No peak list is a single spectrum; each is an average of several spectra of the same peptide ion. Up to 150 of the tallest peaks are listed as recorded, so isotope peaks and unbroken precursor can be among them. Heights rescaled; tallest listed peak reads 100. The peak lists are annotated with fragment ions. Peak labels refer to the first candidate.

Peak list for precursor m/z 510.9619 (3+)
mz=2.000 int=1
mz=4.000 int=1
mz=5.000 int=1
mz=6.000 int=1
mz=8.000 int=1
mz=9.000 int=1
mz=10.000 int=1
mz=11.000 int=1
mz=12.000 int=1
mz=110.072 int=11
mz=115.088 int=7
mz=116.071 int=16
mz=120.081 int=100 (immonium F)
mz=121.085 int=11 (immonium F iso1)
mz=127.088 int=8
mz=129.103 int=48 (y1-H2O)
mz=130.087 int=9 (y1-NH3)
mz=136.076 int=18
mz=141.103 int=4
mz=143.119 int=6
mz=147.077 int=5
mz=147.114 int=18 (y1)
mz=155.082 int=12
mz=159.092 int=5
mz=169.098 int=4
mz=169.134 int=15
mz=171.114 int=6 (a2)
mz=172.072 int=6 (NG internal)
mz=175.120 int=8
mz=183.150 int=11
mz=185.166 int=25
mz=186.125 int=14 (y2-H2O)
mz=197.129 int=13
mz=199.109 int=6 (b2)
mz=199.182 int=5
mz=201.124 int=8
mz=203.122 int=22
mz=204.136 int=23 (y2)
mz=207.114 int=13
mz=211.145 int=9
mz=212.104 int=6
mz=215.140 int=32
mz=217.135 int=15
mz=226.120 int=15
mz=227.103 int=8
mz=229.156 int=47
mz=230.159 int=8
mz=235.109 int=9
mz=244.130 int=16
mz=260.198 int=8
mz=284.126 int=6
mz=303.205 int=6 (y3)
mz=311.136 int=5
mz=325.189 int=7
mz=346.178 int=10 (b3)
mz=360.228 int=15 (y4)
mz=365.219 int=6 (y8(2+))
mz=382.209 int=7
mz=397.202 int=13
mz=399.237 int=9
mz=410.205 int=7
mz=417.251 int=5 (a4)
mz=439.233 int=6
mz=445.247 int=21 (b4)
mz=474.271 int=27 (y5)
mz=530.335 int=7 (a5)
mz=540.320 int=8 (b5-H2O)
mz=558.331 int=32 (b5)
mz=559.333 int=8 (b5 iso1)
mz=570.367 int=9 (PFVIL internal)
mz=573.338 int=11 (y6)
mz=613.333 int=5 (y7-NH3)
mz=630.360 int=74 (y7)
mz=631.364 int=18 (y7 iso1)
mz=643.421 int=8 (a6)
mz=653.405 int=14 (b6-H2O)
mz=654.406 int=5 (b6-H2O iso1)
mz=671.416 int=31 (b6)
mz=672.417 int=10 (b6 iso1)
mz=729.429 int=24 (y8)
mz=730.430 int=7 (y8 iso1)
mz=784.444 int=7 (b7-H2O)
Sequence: TPFVILMVGVNGVGK (0.99)
Formula: C71H119N17O18S | Bonds covered: 13 of 14 | Order not fixed by the main ion series: T1-P2

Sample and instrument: The biological material was derived from Escherichia coli. Fragmentation type: HCD.